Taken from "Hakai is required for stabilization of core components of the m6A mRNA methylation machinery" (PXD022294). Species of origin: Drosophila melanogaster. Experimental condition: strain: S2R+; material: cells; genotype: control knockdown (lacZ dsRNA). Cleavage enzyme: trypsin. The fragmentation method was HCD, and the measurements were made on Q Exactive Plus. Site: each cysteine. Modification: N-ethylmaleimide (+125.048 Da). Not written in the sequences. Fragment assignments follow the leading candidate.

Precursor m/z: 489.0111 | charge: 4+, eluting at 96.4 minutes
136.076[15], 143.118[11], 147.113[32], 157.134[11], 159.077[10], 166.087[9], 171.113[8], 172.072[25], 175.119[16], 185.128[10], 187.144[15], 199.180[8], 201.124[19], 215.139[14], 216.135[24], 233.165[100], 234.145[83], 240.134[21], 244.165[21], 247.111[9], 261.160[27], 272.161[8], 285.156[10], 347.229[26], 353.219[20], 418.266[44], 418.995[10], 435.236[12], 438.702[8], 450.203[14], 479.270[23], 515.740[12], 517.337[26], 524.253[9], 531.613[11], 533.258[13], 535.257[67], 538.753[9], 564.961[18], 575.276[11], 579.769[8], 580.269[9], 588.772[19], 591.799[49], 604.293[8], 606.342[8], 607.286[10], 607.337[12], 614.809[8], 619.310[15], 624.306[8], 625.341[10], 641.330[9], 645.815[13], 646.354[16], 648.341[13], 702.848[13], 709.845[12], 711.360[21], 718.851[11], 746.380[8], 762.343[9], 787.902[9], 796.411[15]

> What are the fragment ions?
{"147.11": "y1+", "234.15": "y2+", "347.23": "y3+", "418.27": "y4+", "517.34": "y5+", "711.36": "y13++", "796.41": "y15++", "564.96": "y16+++", "261.16": "b2+", "604.29": "b11++", "718.85": "b13++", "216.14": "y2-H2O+", "201.12": "y4-NH3++", "702.85": "y13-NH3++", "787.90": "y15-NH3++", "645.82": "b12-H2O++", "709.85": "b13-H2O++", "233.17": "a2+", "143.12": "GL-CO internal", "157.13": "AI-CO internal", "159.08": "TG internal", "171.11": "GL internal", "185.13": "AI internal", "187.14": "LT-CO internal", "215.14": "LT internal", "272.16": "LTG internal"}

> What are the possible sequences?
FLTGLSNHHEATQVAISK (0.99)

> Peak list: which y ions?
y1, y2, y3, y4, y5, y13, y15 and y16.